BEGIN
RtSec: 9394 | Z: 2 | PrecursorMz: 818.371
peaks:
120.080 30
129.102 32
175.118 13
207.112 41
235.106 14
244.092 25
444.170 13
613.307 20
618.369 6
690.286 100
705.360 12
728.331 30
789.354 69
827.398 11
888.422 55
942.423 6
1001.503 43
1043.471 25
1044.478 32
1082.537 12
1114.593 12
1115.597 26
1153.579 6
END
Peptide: DDGSM[+15.9949]LLVVPEEC[+57.0215]R
Estimated confidence: probable, 90%
PTMs: oxidation on M5 and carbamidomethylation on C13
Molecular formula: C66H110N18O26S2
From protein: N-succinylarginine dihydrolase (astB, A5W0D6)
Protein's organism: Pseudomonas putida
Observed mass: 1634.727 Da
Residues the ladder does not order: D1-M5, P10-C13
Identified fragments: 175.118 (y(1)), 690.286 (y(5)), 789.354 (y(6)), 888.422 (y(7)), 1001.503 (y(8)), 1114.593 (y(9))
Probable second peptide in the scan: VDNDFTDVDGAYFR, charge 2, m/z 817.36; its peaks: 444.170 (b(4)), 613.307 (y(5)), 728.331 (y(6)), 827.398 (y(7)), 942.423 (y(8)), 1043.471 (y(9))

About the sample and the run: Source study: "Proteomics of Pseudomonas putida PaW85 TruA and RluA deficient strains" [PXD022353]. Sample: Pseudomonas putida KT2440. The sample: strain: PaW85 (KT2440 isogenic); material: whole cells; genotype: rluA deletion; medium: M9 glucose + casamino acids; time: mid-log phase. Protease used: trypsin. MS instrument: LTQ Orbitrap XL.